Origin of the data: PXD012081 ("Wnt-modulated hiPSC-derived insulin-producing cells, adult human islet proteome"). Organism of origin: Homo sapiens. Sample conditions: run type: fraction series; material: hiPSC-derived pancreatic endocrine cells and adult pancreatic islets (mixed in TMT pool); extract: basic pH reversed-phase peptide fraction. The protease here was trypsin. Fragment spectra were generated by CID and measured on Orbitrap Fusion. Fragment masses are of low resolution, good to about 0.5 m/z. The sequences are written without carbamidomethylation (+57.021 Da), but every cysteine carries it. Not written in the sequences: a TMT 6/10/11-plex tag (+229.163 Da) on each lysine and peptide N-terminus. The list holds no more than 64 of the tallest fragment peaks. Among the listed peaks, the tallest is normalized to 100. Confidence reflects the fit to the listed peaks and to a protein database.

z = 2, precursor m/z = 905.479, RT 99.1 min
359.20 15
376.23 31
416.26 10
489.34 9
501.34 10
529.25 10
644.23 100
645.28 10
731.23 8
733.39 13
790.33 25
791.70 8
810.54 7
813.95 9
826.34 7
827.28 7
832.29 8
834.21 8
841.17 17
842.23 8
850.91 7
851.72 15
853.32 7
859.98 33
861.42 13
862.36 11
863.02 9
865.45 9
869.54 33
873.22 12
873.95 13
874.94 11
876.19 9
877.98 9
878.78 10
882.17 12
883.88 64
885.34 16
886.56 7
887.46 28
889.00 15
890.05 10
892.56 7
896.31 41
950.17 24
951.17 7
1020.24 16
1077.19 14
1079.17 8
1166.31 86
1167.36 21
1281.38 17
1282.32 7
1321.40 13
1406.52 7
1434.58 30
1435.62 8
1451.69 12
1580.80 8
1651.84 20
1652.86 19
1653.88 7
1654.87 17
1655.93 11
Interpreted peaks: 376.23 [y1+]; 489.34 [y2+]; 733.39 [y4+]; 790.33 [y5+]; 950.17 [y6+]; 1079.17 [y7+]; 1166.31 [y8+]; 1281.38 [y9+]; 1451.69 [y11+]; 416.26 [b2+]; 529.25 [b3+]; 644.23 [b4+]; 731.23 [b5+]; 859.98 [b6+]; 1020.24 [b7+]; 1077.19 [b8+]; 1321.40 [b10+]; 1434.58 [b11+]; 832.29 [a6+]; 1406.52 [a11+]; 359.20 [b1+ or y1-NH3+]; 896.31 [parent-H2O++]; 645.28 [b4+ iso1]; 951.17 [y6+ iso1]; 1167.36 [y8+ iso1]; 1282.32 [y9+ iso1]; 1435.62 [b11+ iso1]
Best candidate: EGIDSECGPFIK (high, 99%)
Modifications: only the fixed ones
Matched intensity: 54%
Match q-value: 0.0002
From protein: Tyrosine-protein kinase JAK1 (JAK1, P23458)
Location: 725-736
Species: Homo sapiens
Residues the ladder does not order: P9-F10